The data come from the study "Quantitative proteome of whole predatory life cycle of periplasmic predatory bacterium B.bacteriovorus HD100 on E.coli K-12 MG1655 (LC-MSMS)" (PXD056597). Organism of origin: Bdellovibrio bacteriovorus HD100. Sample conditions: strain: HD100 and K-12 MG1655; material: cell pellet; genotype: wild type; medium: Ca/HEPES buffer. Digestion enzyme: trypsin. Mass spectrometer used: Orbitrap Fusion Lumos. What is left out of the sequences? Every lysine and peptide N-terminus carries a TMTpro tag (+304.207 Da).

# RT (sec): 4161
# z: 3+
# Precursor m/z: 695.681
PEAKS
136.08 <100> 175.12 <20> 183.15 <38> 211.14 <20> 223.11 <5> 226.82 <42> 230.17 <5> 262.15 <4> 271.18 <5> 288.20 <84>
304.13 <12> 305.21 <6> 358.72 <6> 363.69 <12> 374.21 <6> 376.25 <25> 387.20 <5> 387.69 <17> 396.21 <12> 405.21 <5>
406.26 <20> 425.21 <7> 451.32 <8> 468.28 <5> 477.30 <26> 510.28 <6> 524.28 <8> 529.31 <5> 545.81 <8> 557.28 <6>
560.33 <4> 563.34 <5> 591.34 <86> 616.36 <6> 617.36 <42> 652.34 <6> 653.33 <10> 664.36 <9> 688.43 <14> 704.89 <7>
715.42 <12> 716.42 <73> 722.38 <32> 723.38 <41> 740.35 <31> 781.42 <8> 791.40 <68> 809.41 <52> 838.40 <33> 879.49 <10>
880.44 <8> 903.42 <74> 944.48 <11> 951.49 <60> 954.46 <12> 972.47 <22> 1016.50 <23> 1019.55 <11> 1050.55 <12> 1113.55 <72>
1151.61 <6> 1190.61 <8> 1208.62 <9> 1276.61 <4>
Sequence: TANMSYPIYSSYDIR (99%)
Mods: only the fixed ones; Formula: C87[13C]7H142N20[15N]2O29S; Explained intensity: 60%; Backbone bonds with an ion: 12 of 14; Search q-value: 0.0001; Protein's organism: Bdellovibrio bacteriovorus
Ions assigned:
- 175.12: y1+
- 288.20: y2+
- 653.33: y5+
- 740.35: y6+
- 903.42: y7+
- 1016.50: y8+
- 1113.55: y9+
- 557.28: y9++
- 1276.61: y10+
- 406.26: b1+
- 477.30: b2+
- 591.34: b3+
- 722.38: b4+
- 809.41: b5+
- 972.47: b6+
- 271.18: y2-NH3+
- 791.40: b5-H2O+
- 954.46: b6-H2O+
- 563.34: a3+
- 781.42: a5+
- 944.48: a6+
- 183.15: int PI-CO
- 211.14: int PI
- 374.21: int YPI
- 136.08: Imm-Y
- 305.21: cleaved tag
Likely interfering peptide: APSGVYGTVIDAQVYSR, charge 3, m/z 696.37; its peaks: y2+ 262.15, y3+ 425.21, y4+ 524.28, b3+ 560.33, b4+ 617.36, y5+ 652.34, b5+ 716.42, y6+ 723.38, y7+ 838.40, b6+ 879.49, y8+ 951.49, y9+ 1050.55, y10+ 1151.61, y11+ 1208.62